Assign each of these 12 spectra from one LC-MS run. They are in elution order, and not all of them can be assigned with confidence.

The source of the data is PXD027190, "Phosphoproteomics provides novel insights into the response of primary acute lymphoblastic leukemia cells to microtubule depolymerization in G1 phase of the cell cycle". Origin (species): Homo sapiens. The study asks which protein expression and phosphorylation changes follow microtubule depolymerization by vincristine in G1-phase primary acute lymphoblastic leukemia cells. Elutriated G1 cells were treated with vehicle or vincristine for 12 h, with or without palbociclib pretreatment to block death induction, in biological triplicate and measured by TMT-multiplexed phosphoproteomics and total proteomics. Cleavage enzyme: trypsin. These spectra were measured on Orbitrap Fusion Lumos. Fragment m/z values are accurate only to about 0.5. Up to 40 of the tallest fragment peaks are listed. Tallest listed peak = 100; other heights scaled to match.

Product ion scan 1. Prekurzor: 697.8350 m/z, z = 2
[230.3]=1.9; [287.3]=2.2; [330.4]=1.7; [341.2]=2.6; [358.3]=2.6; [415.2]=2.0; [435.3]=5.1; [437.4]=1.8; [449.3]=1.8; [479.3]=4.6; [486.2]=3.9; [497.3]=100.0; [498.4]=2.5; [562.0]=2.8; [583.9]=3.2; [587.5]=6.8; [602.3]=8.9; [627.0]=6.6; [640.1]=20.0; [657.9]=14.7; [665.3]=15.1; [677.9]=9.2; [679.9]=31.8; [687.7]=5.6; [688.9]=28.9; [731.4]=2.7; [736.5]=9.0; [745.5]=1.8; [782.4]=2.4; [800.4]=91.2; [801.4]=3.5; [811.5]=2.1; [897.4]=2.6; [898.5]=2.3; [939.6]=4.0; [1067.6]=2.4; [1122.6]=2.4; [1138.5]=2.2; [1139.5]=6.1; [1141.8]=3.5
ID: [TMT6plex]-GAGATSGS[Phospho]PPAGR 0.95
Calculated monoisotopic mass: 1393.6554 Da
Peak annotations: {"497.3": "y5", "287.3": "b1", "358.3": "b2", "415.2": "b3", "486.2": "b4", "587.5": "b5", "731.4": "b7", "479.3": "y5-H2O", "811.5": "y9-H3PO4", "939.6": "y11-H3PO4", "800.4": "b8-H3PO4", "897.4": "b9-H3PO4", "1122.6": "b12-H3PO4", "688.9": "prec-H2O^2", "498.4": "y5+i", "801.4": "b8-H3PO4+i"}

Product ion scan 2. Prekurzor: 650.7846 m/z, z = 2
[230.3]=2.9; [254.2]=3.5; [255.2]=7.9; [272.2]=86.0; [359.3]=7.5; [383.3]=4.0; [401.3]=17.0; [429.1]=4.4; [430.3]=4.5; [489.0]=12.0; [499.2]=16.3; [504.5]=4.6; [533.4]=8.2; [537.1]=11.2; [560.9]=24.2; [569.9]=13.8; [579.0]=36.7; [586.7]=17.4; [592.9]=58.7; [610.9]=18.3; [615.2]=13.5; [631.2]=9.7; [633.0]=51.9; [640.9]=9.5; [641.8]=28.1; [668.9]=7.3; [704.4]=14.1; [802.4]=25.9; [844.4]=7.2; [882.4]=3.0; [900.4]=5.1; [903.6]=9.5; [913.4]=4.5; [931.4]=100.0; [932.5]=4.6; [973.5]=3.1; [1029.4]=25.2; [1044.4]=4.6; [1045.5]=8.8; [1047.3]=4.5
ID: [TMT6plex]-EAS[Phospho]SSEEPR 0.90
Calculated monoisotopic mass: 1299.5547 Da
Peak annotations: {"272.2": "y2", "401.3": "y3", "704.4": "y6", "359.3": "b1", "430.3": "b2", "900.4": "b6", "1029.4": "b7", "254.2": "y2-H2O", "255.2": "y2-NH3", "383.3": "y3-H2O", "844.4": "y8-H3PO4", "499.2": "b3-H3PO4", "802.4": "b6-H3PO4", "882.4": "b6-H2O", "931.4": "b7-H3PO4", "641.8": "prec-H2O^2", "932.5": "b7-H3PO4+i"}

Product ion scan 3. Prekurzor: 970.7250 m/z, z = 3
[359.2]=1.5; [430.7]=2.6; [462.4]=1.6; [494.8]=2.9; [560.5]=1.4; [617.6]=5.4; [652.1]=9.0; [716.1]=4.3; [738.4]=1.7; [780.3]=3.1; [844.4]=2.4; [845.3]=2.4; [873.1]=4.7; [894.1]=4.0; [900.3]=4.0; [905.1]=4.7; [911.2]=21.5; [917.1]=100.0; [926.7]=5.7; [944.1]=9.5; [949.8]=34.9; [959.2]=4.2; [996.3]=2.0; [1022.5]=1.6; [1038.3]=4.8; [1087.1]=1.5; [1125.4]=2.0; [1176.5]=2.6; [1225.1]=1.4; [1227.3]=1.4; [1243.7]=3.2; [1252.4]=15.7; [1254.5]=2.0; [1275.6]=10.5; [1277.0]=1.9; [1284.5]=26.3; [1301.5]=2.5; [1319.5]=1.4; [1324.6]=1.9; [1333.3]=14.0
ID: [TMT6plex]-ESRQEEMNS[Phospho]QQEEEEM[Oxidation]ETDAR 0.98
Calculated monoisotopic mass: 2909.1531 Da
Peak annotations: {"1254.5": "y10", "359.2": "b1", "494.8": "b6^2", "617.6": "b8^2", "1275.6": "b18^2", "1333.3": "b19^2", "652.1": "b9-H3PO4^2", "716.1": "b10-H3PO4^2", "780.3": "b11-H3PO4^2", "844.4": "b12-H3PO4^2", "949.8": "b13-NH3^2", "1038.3": "b15-H3PO4^2", "1176.5": "b17-H3PO4^2", "1284.5": "b19-H3PO4^2"}

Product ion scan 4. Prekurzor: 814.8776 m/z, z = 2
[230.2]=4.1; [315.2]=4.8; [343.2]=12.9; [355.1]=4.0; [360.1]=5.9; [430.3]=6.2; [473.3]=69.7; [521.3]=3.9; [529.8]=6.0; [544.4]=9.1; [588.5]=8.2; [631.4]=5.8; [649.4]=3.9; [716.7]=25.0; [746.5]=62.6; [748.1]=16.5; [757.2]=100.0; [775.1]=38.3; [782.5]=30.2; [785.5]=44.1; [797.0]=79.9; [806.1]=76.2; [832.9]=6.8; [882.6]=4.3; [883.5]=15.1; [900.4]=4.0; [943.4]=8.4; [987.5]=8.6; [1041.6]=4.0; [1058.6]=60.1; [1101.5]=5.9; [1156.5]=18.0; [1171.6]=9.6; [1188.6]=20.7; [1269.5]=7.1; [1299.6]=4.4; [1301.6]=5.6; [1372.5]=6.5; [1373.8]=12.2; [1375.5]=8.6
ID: [TMT6plex]-LSNSDS[Phospho]QDIQGR 0.99
Calculated monoisotopic mass: 1627.7406 Da
Peak annotations: {"360.1": "y3", "473.3": "y4", "588.5": "y5", "716.7": "y6", "883.5": "y7", "343.2": "b1", "430.3": "b2", "544.4": "b3", "631.4": "b4", "746.5": "b5", "1041.6": "b7", "1156.5": "b8", "785.5": "y7-H3PO4", "900.4": "y8-H3PO4", "987.5": "y9-H3PO4", "1101.5": "y10-H3PO4", "1188.6": "y11-H3PO4", "943.4": "b7-H3PO4", "1058.6": "b8-H3PO4", "1171.6": "b9-H3PO4", "1299.6": "b10-H3PO4", "315.2": "a1", "806.1": "prec-H2O^2"}

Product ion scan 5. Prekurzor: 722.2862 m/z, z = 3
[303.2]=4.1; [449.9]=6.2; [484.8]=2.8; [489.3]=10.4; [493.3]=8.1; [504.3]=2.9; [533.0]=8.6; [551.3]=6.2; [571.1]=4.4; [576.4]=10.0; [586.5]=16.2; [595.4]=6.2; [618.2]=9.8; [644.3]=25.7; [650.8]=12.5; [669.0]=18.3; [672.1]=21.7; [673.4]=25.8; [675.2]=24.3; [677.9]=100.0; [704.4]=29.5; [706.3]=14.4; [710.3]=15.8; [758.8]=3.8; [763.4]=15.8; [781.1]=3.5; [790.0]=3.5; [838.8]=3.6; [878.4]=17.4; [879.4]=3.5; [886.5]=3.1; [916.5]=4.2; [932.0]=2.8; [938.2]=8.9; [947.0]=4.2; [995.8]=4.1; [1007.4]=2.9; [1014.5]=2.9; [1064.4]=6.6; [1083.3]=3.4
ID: [TMT6plex]-DGTDTS[Phospho]QSGEDGGC[Carbamidomethyl]WQR 0.55 / [TMT6plex]-DGTDT[Phospho]SQSGEDGGC[Carbamidomethyl]WQR 0.30 / [TMT6plex]-DGT[Phospho]DTSQSGEDGGC[Carbamidomethyl]WQR 0.10
Peak annotations, assuming the first: {"303.2": "y2", "489.3": "y3", "706.3": "y5", "763.4": "y6", "878.4": "y7", "1007.4": "y8", "504.3": "y8^2", "1064.4": "y9", "533.0": "y9^2", "576.4": "y10^2", "618.2": "b4", "886.5": "b6", "1014.5": "b7", "551.3": "b8^2", "644.3": "b10^2", "758.8": "b13^2", "838.8": "b14^2", "932.0": "b15^2", "995.8": "b16^2", "916.5": "b7-H3PO4", "1083.3": "b8-H2O", "595.4": "b10-H3PO4^2", "790.0": "b14-H3PO4^2", "947.0": "b16-H3PO4^2", "879.4": "y7+i"}

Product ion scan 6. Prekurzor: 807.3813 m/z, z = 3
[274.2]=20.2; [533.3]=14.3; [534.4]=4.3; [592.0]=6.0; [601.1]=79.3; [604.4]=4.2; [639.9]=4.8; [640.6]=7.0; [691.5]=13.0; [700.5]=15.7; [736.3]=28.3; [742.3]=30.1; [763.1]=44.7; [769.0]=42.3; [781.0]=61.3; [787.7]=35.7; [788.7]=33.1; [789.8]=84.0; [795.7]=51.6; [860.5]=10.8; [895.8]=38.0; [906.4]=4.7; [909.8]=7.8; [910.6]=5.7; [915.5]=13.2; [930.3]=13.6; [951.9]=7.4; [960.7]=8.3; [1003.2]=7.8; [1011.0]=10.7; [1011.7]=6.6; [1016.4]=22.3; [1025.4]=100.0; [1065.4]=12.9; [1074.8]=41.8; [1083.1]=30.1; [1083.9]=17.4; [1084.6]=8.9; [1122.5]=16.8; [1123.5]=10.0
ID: [TMT6plex]-SFSAS[Phospho]QSTDREGASPVTEVR 0.25 / [TMT6plex]-SFS[Phospho]ASQSTDREGASPVTEVR 0.25 / [TMT6plex]-SFSASQS[Phospho]TDREGASPVTEVR 0.20 / [TMT6plex]-S[Phospho]FSASQSTDREGASPVTEVR 0.10 / anything else 0.20
Peak annotations, assuming the first: {"274.2": "y2", "700.5": "y6", "787.7": "y7", "915.5": "y9", "601.1": "y11^2", "592.0": "y11-H2O^2", "930.3": "y18-H3PO4^2", "533.3": "b3-H2O", "604.4": "b4-H2O", "691.5": "b5-H3PO4", "906.4": "b7-H3PO4", "639.9": "b10-H3PO4^2", "860.5": "b15-H3PO4^2", "960.7": "b17-H3PO4^2", "1025.4": "b18-H3PO4^2", "1074.8": "b19-H3PO4^2", "534.4": "b3-H2O+i"}

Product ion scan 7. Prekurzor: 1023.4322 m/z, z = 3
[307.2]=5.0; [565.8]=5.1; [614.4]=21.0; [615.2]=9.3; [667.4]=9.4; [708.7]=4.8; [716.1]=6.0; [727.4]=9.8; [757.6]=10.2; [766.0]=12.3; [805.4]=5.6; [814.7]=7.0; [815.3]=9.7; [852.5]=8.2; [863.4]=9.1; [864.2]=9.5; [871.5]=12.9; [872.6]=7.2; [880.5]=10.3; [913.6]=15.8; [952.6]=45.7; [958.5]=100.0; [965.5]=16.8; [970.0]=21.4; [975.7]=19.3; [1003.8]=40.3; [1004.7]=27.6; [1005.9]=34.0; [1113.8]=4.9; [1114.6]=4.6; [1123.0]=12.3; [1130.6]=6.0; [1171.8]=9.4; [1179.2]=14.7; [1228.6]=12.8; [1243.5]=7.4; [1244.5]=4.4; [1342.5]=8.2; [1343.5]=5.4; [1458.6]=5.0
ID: [TMT6plex]-S[Phospho]QTTTERDS[Phospho]DTDVEEEELPVENR 0.25 / [TMT6plex]-S[Phospho]QTTTERDSDT[Phospho]DVEEEELPVENR 0.20 / [TMT6plex]-SQTT[Phospho]TERDS[Phospho]DTDVEEEELPVENR 0.05 / [TMT6plex]-SQTTT[Phospho]ERDS[Phospho]DTDVEEEELPVENR 0.05 / anything else 0.45
Peak annotations, assuming the first: {"614.4": "y5", "1243.5": "y10", "1228.6": "b8", "913.6": "b13^2", "1130.6": "b8-H3PO4", "565.8": "b8-H3PO4^2", "757.6": "b11-H3PO4^2", "1179.2": "b18-H3PO4^2", "727.4": "b4 or y6", "815.3": "y20^3 or b12-H3PO4^2", "864.2": "b12^2 or b13-H3PO4^2", "1171.8": "y19^2 or b17^2", "615.2": "y5+i", "1244.5": "y10+i"}

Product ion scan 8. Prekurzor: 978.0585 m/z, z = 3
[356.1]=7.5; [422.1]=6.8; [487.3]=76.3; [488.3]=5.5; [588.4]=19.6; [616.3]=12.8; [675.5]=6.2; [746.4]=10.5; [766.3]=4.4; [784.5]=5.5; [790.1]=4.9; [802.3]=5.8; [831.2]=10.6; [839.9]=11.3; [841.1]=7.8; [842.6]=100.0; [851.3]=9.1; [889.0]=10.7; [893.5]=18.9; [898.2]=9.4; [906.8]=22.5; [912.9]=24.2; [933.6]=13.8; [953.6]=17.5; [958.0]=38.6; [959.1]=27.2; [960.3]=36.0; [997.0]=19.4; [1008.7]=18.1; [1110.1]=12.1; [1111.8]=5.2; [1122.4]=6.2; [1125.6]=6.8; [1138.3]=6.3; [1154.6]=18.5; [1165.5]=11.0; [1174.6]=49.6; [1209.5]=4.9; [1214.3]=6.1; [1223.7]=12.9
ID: [TMT6plex]-GSTISAFDGGSDS[Phospho]SSES[Phospho]EPEEPQSR 0.20 / [TMT6plex]-GSTISAFDGGSDSS[Phospho]SES[Phospho]EPEEPQSR 0.15 / [TMT6plex]-GSTISAFDGGS[Phospho]DSSSES[Phospho]EPEEPQSR 0.15 / [TMT6plex]-GSTISAFDGGSDSSS[Phospho]ES[Phospho]EPEEPQSR 0.10 / anything else 0.40
Peak annotations, assuming the first: {"487.3": "y4", "616.3": "y5", "842.6": "y7", "588.4": "b4", "675.5": "b5", "746.4": "b6", "893.5": "b7", "1122.4": "b10", "790.1": "b14^2", "898.2": "b16^2", "1223.7": "b21^2", "953.6": "y8-H2O", "784.5": "b15-H3PO4^2", "889.0": "b16-H2O^2", "997.0": "b18-H3PO4^2", "1110.1": "b20-H3PO4^2", "1174.6": "b21-H3PO4^2", "488.3": "y4+i"}

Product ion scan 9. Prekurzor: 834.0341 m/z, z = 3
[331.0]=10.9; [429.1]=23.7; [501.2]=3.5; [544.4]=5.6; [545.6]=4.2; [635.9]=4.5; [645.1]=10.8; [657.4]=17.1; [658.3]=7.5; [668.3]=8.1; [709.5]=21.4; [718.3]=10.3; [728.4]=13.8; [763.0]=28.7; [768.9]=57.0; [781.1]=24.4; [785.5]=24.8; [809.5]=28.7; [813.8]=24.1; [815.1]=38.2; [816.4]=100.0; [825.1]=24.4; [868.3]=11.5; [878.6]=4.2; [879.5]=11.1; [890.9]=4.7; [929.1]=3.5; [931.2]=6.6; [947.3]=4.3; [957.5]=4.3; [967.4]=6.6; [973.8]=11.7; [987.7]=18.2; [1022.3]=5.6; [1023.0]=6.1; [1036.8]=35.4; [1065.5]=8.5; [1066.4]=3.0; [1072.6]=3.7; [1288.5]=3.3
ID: [TMT6plex]-NSLLAGGDDDTM[Oxidation]SVIS[Phospho]GISS[Phospho]R 0.50 / [TMT6plex]-NSLLAGGDDDTM[Oxidation]SVIS[Phospho]GIS[Phospho]SR 0.35 / [TMT6plex]-NSLLAGGDDDTM[Oxidation]SVISGIS[Phospho]S[Phospho]R 0.05
Peak annotations, assuming the first: {"429.1": "y3", "879.5": "y7", "1065.5": "y9", "544.4": "b3", "728.4": "b5", "785.5": "b6", "957.5": "b8", "1072.6": "b9", "1288.5": "b11", "645.1": "b11^2", "718.3": "b12^2", "868.3": "b15^2", "1036.8": "b18^2", "501.2": "y5-H3PO4", "668.3": "y6-H3PO4", "967.4": "y9-H3PO4", "781.1": "y14-H3PO4^2", "809.5": "y15-H3PO4^2", "635.9": "b11-H2O^2", "709.5": "b12-H2O^2", "931.2": "b17-H3PO4^2", "987.7": "b18-H3PO4^2", "657.4": "b4 or y11^2", "1066.4": "y9+i"}

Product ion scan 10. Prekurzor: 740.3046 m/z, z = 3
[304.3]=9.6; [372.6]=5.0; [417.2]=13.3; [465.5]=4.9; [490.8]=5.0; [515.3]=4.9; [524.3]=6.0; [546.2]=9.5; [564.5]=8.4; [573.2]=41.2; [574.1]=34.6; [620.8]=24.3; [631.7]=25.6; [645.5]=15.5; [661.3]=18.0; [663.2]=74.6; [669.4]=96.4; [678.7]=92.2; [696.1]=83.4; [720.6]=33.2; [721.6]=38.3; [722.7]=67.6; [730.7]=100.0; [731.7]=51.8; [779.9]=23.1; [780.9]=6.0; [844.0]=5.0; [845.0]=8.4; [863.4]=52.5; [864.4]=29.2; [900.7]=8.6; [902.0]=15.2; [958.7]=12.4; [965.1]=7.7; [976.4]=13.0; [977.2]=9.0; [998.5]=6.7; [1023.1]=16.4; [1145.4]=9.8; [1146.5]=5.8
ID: [TMT6plex]-TDAS[Phospho]SASS[Phospho]FLDSDELER 0.20 / [TMT6plex]-TDASS[Phospho]ASS[Phospho]FLDSDELER 0.20 / [TMT6plex]-TDAS[Phospho]SAS[Phospho]SFLDSDELER 0.15 / [TMT6plex]-TDASS[Phospho]AS[Phospho]SFLDSDELER 0.15 / anything else 0.30
Peak annotations, assuming the first: {"304.3": "y2", "417.2": "y3", "546.2": "y4", "661.3": "y5", "863.4": "y7", "976.4": "y8", "645.5": "y10^2", "678.7": "b10^2", "779.9": "b12^2", "902.0": "b14^2", "958.7": "b15^2", "1023.1": "b16^2", "372.6": "b6-H3PO4^2", "998.5": "b8-H3PO4", "1145.4": "b9-H3PO4", "573.2": "b9-H3PO4^2", "730.7": "b12-H3PO4^2", "864.4": "y7+i", "977.2": "y8+i", "1146.5": "b9-H3PO4+i"}

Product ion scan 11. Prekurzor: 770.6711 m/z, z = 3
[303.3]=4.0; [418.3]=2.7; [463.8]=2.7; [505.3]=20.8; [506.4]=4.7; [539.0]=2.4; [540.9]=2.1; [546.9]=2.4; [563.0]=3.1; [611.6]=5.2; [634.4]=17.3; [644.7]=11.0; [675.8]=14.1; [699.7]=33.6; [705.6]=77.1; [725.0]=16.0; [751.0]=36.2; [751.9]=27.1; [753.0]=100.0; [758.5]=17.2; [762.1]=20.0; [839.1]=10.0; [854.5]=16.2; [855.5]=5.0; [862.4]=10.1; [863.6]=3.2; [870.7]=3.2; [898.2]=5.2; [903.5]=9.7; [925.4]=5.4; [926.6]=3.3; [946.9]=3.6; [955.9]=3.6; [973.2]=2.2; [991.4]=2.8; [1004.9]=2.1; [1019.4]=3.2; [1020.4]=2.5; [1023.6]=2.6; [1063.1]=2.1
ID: [TMT6plex]-VDSLVS[Phospho]LS[Phospho]EEDLESDQR 0.75 / [TMT6plex]-VDS[Phospho]LVSLS[Phospho]EEDLESDQR 0.15
Peak annotations, assuming the first: {"303.3": "y2", "418.3": "y3", "505.3": "y4", "634.4": "y5", "862.4": "y7", "644.7": "y10^2", "1023.6": "b7", "725.0": "b10^2", "839.1": "b12^2", "903.5": "b13^2", "946.9": "b14^2", "546.9": "b8-H3PO4^2", "675.8": "b10-H3PO4^2", "854.5": "b13-H3PO4^2", "898.2": "b14-H3PO4^2", "1019.4": "b16-H3PO4^2", "506.4": "y4+i", "863.6": "y7+i"}

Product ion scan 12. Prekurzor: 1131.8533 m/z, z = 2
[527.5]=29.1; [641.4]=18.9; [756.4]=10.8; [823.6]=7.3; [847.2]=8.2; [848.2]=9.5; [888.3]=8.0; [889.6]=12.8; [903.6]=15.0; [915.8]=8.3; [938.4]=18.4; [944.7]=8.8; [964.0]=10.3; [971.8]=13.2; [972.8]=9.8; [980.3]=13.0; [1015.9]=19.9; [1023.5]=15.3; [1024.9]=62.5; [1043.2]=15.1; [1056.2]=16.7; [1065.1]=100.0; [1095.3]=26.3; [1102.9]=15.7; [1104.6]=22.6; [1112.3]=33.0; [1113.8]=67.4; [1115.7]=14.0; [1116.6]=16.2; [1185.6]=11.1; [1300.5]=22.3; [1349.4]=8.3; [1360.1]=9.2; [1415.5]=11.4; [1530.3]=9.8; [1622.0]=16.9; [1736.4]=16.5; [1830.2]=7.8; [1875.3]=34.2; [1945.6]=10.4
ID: [TMT6plex]-SPLNDM[Oxidation]S[Phospho]DDDDDDDSS[Phospho]D 0.55 / [TMT6plex]-SPLNDM[Oxidation]S[Phospho]DDDDDDDS[Phospho]SD 0.40
Peak annotations, assuming the first: {"848.2": "y7", "1360.1": "y11", "1736.4": "y14", "527.5": "b3", "641.4": "b4", "756.4": "b5", "903.6": "b6", "1185.6": "b8", "1300.5": "b9", "1415.5": "b10", "823.6": "b12^2", "980.3": "y9-H3PO4", "1095.3": "y10-H3PO4", "1945.6": "b15-NH3"}